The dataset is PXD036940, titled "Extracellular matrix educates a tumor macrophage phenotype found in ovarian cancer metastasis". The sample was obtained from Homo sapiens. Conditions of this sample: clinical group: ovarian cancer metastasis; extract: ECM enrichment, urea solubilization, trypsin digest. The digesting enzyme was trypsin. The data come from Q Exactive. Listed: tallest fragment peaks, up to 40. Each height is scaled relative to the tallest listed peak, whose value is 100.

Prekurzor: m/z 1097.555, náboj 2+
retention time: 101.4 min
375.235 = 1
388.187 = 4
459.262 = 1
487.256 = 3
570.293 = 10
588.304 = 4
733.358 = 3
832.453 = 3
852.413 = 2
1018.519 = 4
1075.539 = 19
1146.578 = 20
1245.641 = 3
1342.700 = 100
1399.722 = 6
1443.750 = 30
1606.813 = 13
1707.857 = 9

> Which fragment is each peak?
375.235 y(3), 388.187 b(3), 459.262 a(4), 487.256 b(4), 570.293 b(5)-18, 588.304 b(5), 733.358 b(6)-18, 832.453 y(7), 852.413 b(7), 1018.519 y(9), 1075.539 y(10), 1146.578 y(11), 1245.641 y(12), 1342.700 y(13), 1443.750 y(14), 1606.813 y(15), 1707.857 y(16)

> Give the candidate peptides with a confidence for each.
(-17.03)-QYLVTYTPVAGGETQEVTVR
P(correct): 99%
Lower-ranked matches: none close

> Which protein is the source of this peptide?
Collagen alpha-1(XII) chain (COL12A1, Q99715), residues 843 to 862.

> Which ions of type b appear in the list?
b3, b4, b5 and b7.

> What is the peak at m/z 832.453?
The peak at m/z 832.453 belongs to y(7), i.e. the last 7 residues (TQEVTVR), charge 1+.

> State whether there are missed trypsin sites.
No, none.